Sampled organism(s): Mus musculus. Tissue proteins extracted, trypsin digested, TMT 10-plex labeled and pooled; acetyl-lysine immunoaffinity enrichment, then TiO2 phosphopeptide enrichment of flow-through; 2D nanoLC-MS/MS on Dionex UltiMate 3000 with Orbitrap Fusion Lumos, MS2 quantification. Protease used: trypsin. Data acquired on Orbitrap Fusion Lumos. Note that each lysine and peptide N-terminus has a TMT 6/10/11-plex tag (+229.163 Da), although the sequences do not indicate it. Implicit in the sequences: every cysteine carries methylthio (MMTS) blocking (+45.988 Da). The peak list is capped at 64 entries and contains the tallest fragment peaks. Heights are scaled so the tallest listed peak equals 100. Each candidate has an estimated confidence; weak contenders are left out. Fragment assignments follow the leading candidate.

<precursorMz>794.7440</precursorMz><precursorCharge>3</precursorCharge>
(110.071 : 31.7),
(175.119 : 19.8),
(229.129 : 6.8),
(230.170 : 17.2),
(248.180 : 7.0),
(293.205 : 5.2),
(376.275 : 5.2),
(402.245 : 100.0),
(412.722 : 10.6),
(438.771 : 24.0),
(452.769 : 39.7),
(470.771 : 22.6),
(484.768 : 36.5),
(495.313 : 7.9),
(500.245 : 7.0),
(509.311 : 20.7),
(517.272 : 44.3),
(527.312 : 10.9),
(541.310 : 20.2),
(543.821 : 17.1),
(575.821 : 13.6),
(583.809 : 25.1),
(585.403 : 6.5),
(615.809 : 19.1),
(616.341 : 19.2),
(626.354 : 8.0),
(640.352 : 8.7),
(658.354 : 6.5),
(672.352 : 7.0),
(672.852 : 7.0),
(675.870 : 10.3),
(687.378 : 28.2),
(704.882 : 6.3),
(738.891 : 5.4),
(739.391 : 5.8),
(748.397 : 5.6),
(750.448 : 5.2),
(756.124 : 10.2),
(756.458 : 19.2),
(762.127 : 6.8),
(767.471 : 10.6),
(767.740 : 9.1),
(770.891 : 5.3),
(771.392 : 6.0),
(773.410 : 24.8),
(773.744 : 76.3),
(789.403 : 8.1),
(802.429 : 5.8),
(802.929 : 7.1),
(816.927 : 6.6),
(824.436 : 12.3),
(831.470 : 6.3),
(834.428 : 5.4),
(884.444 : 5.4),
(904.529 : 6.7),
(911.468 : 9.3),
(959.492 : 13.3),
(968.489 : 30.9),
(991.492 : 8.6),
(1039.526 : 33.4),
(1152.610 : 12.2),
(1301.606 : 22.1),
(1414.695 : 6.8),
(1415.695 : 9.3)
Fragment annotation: 175.119 y1, 402.245 y4, 517.272 y5, 616.341 y6, 687.378 y7, 824.436 y8, 412.722 y8++, 911.468 y9, 968.489 y10, 1039.526 y11, 1152.610 y12, 1301.606 y13, 1414.695 y14, 831.470 b5, 484.768 b6++, 541.310 b7++, 615.809 b8++, 672.352 b9++, 229.129 y2-NH3, 500.245 y5-NH3, 767.471 b5-CH4SO, 904.529 b6-CH4SO, 770.891 b12-H2O++, 585.403 a3, 773.410 prec-CH4SO+++, 110.071 Imm-H, 230.170 tag ion, 672.852 b9++ isotope, 771.392 b12-H2O++ isotope, 1415.695 y14 isotope
Peptide matches:
* RINM[Oxidation]AHLCIAGSHAVN[Deamidated]GVAR	very strong
Modifications: oxidation on M4 and deamidation on N16
Chemical formula: C96[13C]4H169N32[15N]O28S3
Theoretical neutral mass: 2381.2081 Da
Error: +0.8 ppm
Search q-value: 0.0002
Measured neutral mass: 2381.210 Da
Residues the ladder does not order: R1-A5, G17-A19